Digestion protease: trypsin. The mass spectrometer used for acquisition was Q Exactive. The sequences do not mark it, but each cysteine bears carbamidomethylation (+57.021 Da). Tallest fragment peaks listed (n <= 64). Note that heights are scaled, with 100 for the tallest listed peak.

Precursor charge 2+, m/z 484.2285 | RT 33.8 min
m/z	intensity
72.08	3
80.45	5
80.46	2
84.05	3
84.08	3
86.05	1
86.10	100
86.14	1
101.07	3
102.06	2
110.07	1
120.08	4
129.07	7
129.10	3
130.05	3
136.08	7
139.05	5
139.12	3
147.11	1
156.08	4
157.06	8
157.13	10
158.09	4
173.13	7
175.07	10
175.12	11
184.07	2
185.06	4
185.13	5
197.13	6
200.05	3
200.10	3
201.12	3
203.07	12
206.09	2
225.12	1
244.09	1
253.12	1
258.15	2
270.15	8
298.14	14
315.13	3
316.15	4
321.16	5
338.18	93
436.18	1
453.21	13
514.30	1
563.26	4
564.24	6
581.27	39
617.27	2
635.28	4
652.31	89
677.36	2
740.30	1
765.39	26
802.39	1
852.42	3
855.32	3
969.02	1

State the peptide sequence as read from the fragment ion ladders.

Converting the precursor at m/z 484.2285 (2+) to neutral mass gives 966.442 Da.

y series read C-terminus first; origin at water plus a proton (19.018):
y1 175.12: +156.10 = R
y2 338.18: +163.06 = Y
y3 453.21: +115.03 = D
y4 581.27: +128.06 = Q
y5 652.31: +71.04 = A
y6 765.39: +113.08 = L/I
y7 852.42: +87.03 = S
Remaining mass between the last y ion and MH+: 115.03 = perhaps D

b series | from N-terminus | start H+ (1.007):
b2 203.07: +202.06 = a gap, perhaps A + M, or D + S
b3 316.15: +113.08 = L/I

Putting the steps together: <115.03>SLAQDYR. This is not a full sequence. Each L may be isoleucine.

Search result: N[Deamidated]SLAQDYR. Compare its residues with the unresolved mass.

N[Deamidated] weighs 115.027, for the gap of 115.03.
Peptide mass: 966.441 Da (calculated).

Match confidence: near certain, 99%
Assigned peaks: 84.05 is immonium Q-NH3, 86.10 is immonium L/I, 101.07 is immonium Q, 136.08 is immonium Y, 157.13 is int LA-CO, 158.09 is y1-NH3, 173.13 is int SL-CO, 175.07 is a2, 175.12 is y1, 185.06 is b2-H2O, 185.13 is int LA, 200.10 is int AQ, 201.12 is int SL, 203.07 is b2, 244.09 is int QD, 298.14 is b3-H2O, 315.13 is int AQD, 316.15 is b3, 321.16 is y2-NH3, 338.18 is y2, 436.18 is y3-NH3, 453.21 is y3, 563.26 is y4-H2O, 564.24 is y4-NH3, 581.27 is y4, 635.28 is y5-NH3, 652.31 is y5, 765.39 is y6, 852.42 is y7